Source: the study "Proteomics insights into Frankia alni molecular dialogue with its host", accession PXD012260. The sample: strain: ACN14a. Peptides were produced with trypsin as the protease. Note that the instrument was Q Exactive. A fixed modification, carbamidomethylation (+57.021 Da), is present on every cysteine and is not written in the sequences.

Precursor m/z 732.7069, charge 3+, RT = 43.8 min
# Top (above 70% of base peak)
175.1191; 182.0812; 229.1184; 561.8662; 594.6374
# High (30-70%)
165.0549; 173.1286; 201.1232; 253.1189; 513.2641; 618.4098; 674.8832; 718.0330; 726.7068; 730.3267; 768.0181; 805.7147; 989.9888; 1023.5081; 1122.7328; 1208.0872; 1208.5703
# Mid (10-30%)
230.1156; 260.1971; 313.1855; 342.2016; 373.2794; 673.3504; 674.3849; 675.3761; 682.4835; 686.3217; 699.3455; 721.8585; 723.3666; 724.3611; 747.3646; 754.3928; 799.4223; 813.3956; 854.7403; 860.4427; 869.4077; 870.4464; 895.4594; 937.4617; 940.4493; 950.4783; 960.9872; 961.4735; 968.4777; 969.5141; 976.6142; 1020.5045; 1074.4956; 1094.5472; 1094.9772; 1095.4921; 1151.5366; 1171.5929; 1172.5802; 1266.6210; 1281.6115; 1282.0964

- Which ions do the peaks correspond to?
  * 173.13 = a2
* 175.12 = y1
* 201.12 = b2
* 513.26 = y8(2+)
* 699.35 = y12(2+)
* 721.86 = b13(2+)
* 726.71 = p-H2O(3+)
* 754.39 = y6
* 799.42 = b7
* 813.40 = y14(2+)
* 869.41 = y7
* 895.46 = b16(2+)
* 940.45 = y16-NH3(2+)
* 960.99 = b17(2+)
* 989.99 = y17-NH3(2+)
* 1171.59 = b11

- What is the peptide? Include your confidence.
  1. TVVDRVEAVSDRDSFLMTR: 99%